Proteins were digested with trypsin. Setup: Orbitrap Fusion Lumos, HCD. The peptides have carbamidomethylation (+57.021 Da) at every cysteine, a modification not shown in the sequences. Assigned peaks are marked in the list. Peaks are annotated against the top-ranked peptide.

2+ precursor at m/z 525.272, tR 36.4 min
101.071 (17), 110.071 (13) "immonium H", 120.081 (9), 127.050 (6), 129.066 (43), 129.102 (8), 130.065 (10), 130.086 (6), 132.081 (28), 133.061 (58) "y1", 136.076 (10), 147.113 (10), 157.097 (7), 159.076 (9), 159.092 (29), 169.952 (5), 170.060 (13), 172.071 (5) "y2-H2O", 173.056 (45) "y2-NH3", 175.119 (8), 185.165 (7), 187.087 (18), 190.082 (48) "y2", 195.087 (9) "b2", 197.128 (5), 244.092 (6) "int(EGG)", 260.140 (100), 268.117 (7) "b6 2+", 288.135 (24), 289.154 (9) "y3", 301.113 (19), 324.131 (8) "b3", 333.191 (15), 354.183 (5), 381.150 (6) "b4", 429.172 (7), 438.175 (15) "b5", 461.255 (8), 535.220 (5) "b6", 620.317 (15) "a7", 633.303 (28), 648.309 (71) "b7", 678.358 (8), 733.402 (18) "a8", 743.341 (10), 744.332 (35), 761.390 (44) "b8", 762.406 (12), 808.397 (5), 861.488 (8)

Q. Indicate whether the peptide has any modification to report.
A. No, none to report.

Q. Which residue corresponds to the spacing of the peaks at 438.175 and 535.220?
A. That is a gap of 97.045, so it matches proline (P) (residue mass 97.053).

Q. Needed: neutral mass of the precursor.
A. The neutral mass is 1048.529 Da, from (m/z − 1.00728) × 2.

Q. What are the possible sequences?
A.
1) GHEGGPLIVGN (high, 99%)

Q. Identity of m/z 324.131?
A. m/z 324.131, ion b3, the first 3 residues (GHE), charge 1+.